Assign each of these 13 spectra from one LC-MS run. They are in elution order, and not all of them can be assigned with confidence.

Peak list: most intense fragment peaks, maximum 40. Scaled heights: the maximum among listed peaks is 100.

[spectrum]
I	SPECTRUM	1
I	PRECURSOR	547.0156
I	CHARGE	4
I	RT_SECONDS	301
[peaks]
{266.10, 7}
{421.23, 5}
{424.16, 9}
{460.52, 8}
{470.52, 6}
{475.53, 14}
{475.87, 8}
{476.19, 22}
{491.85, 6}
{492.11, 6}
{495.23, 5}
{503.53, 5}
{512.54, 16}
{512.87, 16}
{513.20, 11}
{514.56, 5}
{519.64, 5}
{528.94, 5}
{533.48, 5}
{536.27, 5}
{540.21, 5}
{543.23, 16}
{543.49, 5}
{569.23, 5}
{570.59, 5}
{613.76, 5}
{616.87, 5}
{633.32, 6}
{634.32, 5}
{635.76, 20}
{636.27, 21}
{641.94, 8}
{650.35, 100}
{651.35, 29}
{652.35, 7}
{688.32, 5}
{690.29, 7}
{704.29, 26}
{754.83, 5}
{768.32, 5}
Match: unassigned

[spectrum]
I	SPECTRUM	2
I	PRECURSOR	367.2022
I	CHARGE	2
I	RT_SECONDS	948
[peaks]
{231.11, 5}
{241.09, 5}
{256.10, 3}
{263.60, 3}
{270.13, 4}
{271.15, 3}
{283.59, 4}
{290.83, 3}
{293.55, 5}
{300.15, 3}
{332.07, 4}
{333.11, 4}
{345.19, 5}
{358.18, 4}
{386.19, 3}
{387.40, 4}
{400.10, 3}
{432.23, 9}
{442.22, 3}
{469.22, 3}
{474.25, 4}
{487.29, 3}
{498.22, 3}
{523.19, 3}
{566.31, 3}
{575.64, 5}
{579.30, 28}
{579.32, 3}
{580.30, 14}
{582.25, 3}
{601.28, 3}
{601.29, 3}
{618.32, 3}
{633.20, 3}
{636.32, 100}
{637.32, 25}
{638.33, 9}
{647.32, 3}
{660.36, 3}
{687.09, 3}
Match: PGFSGIR
Reliability: 80%
Interpreted peaks:
270.13  y2-H2O
345.19  y3
432.23  y4
579.30  y5
618.32  y6-H2O
636.32  y6
637.32  y6 M+1

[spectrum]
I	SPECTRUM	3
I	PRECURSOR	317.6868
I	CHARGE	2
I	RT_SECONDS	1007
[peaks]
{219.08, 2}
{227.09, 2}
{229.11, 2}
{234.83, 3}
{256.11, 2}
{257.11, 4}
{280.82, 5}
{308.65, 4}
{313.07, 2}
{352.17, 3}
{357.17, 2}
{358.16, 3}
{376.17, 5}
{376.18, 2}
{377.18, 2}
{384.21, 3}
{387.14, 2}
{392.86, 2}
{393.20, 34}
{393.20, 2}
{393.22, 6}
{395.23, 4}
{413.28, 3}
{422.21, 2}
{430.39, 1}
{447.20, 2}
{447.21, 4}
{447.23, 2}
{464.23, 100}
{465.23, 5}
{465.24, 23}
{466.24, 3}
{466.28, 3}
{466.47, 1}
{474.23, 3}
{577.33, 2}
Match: unassigned

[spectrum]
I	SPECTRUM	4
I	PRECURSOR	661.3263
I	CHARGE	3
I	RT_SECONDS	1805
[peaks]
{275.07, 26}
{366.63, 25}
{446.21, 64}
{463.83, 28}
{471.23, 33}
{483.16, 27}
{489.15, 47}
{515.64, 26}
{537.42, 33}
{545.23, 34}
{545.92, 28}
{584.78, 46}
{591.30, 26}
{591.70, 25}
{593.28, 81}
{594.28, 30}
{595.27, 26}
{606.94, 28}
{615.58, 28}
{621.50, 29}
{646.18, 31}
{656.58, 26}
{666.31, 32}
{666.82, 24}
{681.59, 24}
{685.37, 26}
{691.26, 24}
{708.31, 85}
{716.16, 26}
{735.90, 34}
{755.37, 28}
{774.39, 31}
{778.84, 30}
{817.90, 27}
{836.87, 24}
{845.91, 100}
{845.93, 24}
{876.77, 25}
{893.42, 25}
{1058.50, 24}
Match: YQGSGQAGESLFVKGYKY
Reliability: 90%
Chemical formula: C91H132N22O28 | Source protein: Fructose-bisphosphate aldolase (alp, Q42728)
Interpreted peaks:
275.07  b2-NH3
483.16  b10(2+)
545.23  y15(3+)
621.50  b6
646.18  y11(2+)
681.59  y12(2+)
755.37  b15(2+)
774.39  y14(2+)
817.90  y15(2+)
836.87  b16(2+) or y16-H2O(2+)
845.91  y16(2+)

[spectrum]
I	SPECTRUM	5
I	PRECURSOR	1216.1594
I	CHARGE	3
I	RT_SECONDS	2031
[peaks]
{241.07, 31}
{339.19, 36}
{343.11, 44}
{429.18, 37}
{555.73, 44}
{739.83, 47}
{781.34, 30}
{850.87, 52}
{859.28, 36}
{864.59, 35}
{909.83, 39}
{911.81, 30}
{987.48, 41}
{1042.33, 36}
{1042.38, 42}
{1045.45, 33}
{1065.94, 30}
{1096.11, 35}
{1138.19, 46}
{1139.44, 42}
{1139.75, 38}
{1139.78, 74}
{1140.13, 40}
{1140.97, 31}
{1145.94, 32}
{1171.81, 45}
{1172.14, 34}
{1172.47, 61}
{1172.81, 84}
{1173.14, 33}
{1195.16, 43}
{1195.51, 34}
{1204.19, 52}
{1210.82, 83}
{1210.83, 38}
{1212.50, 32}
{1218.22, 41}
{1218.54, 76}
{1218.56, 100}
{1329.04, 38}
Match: no reliable match

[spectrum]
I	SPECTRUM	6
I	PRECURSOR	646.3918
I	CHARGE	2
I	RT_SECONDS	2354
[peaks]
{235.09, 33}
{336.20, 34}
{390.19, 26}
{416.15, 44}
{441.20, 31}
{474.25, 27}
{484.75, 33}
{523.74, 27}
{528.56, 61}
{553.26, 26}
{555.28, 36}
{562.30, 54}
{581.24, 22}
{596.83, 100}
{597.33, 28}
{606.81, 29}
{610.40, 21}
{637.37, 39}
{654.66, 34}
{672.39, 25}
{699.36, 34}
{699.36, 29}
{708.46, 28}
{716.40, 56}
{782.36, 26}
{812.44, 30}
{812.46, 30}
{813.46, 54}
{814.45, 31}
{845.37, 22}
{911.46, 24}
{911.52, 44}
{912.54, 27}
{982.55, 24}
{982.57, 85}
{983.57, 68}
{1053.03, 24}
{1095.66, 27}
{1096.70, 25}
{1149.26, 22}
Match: VPLAVLKFYK[GG]
Reliability: 50%
Alternatives: VPLAVLK[GG]FYK (confidence 40%)
Source protein: Ubiquitin-ribosomal protein eL40 fusion protein (A0A7L5NVQ0)
Interpreted peaks for the leading candidate:
553.26  y3-H2O
596.83  y9(2+)
637.37  precursor-H2O(2+)
699.36  y4
812.44  y5
911.52  y6
912.54  y6 M+1
982.57  y7
983.57  y7 M+1
1095.66  y8

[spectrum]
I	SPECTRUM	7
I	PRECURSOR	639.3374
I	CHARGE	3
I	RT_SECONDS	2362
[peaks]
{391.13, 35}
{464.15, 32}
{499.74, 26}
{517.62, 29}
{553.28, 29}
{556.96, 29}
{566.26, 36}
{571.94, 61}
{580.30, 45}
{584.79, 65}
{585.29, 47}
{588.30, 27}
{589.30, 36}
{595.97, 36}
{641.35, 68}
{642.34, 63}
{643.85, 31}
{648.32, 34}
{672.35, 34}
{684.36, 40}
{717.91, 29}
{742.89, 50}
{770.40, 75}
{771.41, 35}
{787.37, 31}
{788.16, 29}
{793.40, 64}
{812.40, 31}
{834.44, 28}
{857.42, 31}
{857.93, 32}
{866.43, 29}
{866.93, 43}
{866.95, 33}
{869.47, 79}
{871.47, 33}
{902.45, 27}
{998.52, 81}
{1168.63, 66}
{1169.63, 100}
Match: LAM[Oxidation]TAMLGLEVQSHITGK
Reliability: 45%
Alternatives: LAM[Oxidation]TAMLGLEVQSHLTGK (confidence 45%)
Interpreted peaks for the leading candidate:
499.74  y9(2+)
584.79  y11(2+)
641.35  y12(2+)
642.34  y6
672.35  b13-H2O(2+)
742.89  y14(2+)
770.40  y7
771.41  y7 M+1
787.37  b8-H2O
793.40  y15(2+)
866.93  y16(2+)
869.47  y8
902.45  y17(2+)
998.52  y9
1168.63  y11

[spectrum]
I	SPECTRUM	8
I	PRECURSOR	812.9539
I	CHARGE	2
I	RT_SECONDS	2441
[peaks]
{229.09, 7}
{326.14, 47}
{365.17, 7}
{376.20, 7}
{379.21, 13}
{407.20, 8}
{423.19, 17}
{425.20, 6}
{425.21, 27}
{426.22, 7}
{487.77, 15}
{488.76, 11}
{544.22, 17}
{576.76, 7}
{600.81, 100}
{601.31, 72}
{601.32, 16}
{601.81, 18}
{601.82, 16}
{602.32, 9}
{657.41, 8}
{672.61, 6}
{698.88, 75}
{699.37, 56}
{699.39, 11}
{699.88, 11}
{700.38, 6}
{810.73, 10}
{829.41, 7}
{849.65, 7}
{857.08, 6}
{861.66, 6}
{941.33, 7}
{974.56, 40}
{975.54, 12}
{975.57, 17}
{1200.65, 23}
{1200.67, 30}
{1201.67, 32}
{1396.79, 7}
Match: EVPVPEPGYGQVLIK
Reliability: 85%
Chemical formula: C76H121N17O22
Interpreted peaks:
229.09  b2
326.14  b3
407.20  b4-H2O
425.21  b4
426.22  b4 M+1
487.77  y9(2+)
600.81  y11(2+)
657.41  y6
698.88  y13(2+)
974.56  y9
975.54  y9 M+1
1200.67  y11
1396.79  y13

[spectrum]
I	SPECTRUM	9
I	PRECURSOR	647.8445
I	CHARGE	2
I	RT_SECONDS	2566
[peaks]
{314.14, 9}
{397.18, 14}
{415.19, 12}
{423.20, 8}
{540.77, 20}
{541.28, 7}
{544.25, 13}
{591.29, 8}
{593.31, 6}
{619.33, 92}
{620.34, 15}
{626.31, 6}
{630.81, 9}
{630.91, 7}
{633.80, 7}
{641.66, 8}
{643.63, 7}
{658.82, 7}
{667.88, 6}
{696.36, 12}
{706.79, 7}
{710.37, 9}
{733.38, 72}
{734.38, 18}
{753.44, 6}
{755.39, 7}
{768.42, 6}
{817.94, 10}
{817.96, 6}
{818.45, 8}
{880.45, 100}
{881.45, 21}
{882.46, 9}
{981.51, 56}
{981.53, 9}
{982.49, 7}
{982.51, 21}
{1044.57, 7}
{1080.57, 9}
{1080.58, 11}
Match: DVVTFNPVFTR
Reliability: 99%
Chemical formula: C60H91N15O17 | Source protein: Porin-like protein (Q9FPM7)
Interpreted peaks:
314.14  b3
397.18  b4-H2O
415.19  b4
423.20  y3
540.77  y9(2+)
544.25  b5-H2O
619.33  y5
620.34  y5 M+1
733.38  y6
734.38  y6 M+1
755.39  b7-H2O
880.45  y7
881.45  y7 M+1
981.51  y8
1080.58  y9

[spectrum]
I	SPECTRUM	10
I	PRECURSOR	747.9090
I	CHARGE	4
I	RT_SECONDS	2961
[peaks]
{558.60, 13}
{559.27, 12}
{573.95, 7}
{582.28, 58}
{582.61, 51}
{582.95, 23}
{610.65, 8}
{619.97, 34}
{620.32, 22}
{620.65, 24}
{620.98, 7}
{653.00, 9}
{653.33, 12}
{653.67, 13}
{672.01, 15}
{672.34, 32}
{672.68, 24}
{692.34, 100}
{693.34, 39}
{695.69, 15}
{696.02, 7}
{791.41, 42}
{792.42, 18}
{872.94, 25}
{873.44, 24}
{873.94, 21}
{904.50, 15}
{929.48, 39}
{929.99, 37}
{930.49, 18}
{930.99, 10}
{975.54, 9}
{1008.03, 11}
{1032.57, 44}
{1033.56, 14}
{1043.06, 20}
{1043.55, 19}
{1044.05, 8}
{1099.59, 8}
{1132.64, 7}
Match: M[Oxidation]RIAEVYHGRLAM[Oxidation]LAIVGALVPDYLGK
Reliability: 90%
Chemical formula: C135H222N36O36S2 | Source protein: Chloroplast light-harvesting complex I protein Lhca1 (A4QPI5)
Interpreted peaks:
582.28  b15(3+)
619.97  b16(3+)
653.33  b17(3+)
672.34  b18(3+) or b11(2+)
692.34  y6
693.34  y6 M+1
696.02  b19(3+)
791.41  y7
792.42  y7 M+1
872.94  b15(2+)
904.50  y8
929.99  b16(2+)
975.54  y9
1008.03  b18(2+)
1032.57  y10
1033.56  y10 M+1
1043.06  b19(2+)
1099.59  b20(2+)

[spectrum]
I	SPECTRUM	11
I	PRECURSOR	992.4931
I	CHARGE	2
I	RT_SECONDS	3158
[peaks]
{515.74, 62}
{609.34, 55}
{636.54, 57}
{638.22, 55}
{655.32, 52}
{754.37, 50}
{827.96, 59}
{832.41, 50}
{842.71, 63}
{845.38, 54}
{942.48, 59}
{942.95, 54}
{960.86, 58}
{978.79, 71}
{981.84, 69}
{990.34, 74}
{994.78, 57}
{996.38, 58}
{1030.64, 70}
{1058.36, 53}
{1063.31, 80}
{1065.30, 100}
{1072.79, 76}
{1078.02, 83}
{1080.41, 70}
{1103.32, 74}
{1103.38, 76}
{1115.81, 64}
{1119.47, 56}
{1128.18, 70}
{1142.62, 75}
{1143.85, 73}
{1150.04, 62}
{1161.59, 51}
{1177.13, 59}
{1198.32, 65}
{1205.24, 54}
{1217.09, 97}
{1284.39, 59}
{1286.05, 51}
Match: not identified

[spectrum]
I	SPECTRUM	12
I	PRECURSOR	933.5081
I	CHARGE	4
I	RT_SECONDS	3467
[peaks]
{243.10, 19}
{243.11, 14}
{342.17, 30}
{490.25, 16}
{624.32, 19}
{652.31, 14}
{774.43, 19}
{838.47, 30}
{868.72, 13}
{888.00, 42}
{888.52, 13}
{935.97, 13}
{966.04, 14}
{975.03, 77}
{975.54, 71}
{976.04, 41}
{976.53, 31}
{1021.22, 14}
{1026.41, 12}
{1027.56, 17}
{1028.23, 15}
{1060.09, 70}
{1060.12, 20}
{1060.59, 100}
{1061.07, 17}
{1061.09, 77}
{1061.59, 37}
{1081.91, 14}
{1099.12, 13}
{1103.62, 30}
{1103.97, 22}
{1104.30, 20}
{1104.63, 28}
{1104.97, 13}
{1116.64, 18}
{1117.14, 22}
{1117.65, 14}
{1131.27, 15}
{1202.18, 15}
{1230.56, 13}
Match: LEVFYQAYDTVGLIGLSSVQASNAQLKAFKAALSK
Reliability: 90%
Chemical formula: C171H272N42O51 | Source protein: Ubiquinol-cytochrome-c reductase complex core protein 2, mitochondrial (P43265)
Interpreted peaks:
243.10  b2
342.17  b3
624.32  a5
652.31  b5
774.43  y15(2+)
838.47  y16(2+)
888.00  y17(2+)
935.97  b17(2+)
966.04  y19-H2O(2+)
975.03  y19(2+)
1027.56  y30(3+)
1060.59  y21(2+)
1081.91  y31(3+) or b30(3+)
1117.14  y22(2+)
1202.18  y24(2+)
1230.56  b10

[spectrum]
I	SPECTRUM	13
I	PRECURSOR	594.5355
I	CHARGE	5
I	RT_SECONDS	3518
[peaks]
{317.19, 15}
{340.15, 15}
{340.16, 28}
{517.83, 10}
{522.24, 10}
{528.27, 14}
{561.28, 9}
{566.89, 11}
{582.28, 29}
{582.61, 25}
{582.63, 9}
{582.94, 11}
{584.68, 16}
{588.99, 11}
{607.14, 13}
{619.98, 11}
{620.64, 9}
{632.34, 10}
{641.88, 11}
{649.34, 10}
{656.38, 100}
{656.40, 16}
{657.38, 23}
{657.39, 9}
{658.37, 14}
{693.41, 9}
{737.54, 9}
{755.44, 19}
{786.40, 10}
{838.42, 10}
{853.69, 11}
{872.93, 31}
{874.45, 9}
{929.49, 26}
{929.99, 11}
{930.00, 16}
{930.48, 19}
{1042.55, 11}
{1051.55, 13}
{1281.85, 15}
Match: MRVSEVFHARLSM[Oxidation]LAIVGSIVPELLGK
Reliability: 60%
Alternatives: M[Oxidation]RVSEVFHARLSMLAIVGSIVPELLGK (confidence 30%)
Interpreted peaks for the leading candidate:
317.19  y3
582.61  b15(3+)
656.38  y6
737.54  y7-H2O
755.44  y7
872.93  b15(2+)
929.49  b16(2+)
1051.55  b19(2+) or y20-H2O(2+)

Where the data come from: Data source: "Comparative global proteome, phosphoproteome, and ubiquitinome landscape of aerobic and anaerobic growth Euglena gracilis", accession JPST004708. Taxonomy: Euglena gracilis. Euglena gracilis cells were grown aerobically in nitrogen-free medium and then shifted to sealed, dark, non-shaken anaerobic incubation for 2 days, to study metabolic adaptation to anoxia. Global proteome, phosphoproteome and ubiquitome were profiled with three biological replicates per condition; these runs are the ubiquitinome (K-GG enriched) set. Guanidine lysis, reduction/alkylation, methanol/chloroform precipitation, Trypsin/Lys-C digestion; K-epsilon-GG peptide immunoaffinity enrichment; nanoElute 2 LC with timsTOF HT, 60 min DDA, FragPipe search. Experimental condition: strain: NIES-48; material: cells; treatment: aerobic; medium: nitrogen-free modified Cramer-Myers medium pH 3.5; extract: K-epsilon-GG ubiquitin remnant peptide enrichment; method: timsTOF HT, 60 min gradient, DDA. Proteins were proteolysed with trypsin. The fragment scans are low resolution (about ±0.5 m/z).